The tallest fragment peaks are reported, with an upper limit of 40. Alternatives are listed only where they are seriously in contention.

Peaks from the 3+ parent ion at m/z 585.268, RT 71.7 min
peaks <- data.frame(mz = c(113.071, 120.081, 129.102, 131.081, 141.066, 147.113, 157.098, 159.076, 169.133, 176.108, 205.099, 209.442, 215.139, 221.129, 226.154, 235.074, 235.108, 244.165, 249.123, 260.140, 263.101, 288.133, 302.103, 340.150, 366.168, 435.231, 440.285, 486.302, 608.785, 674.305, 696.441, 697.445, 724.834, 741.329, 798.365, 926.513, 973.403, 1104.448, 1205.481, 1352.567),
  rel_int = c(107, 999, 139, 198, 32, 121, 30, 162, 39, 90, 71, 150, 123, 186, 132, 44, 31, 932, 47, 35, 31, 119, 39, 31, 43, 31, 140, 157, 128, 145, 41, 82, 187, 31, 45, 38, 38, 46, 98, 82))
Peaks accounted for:
| m/z | ion |
|---|---|
| 147.113 | y1 |
| 244.165 | y2 |
| 440.285 | y4 |
| 435.231 | y7^2 |
| 608.785 | y10^2 |
| 674.305 | y11^2 |
| 724.834 | y12^2 |
| 798.365 | y13^2 |
| 159.076 | b2 |
| 129.102 | y1-18 |
| 226.154 | y2-18 |
| 141.066 | b2-18 |
| 288.133 | b3-18 |
| 131.081 | a2 |
| 221.129 | int TF-28 |
| 249.123 | int TF |
| 120.081 | imm(F) |
Ranking:
#1 GTFTMTMDHYEPVPK - secure, 99%
Molecular formula: C78H116N18O24S2 | Monoisotopic mass: 1752.7851 Da | Share of listed intensity explained: 72% | Neutral mass: 1752.782 Da

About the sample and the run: Label-free proteomics of water kefir lactic acid bacteria (Lactobacillus nagelii and Lactobacillus hordei) grown alone or in co-culture with Saccharomyces cerevisiae, to predict metabolic exchange between bacteria and yeast. Cultures were grown in water kefir medium for 10 h in triplicate; this dataset holds a single-culture L. hordei run. The sample: organism: Liquorilactobacillus hordei; strain: TMW 1.1822; material: whole culture cells; treatment: none (single culture); time: 10 hour; medium: water kefir medium. For digestion, trypsin was used. Instrument and fragmentation method: Q Exactive HF, HCD.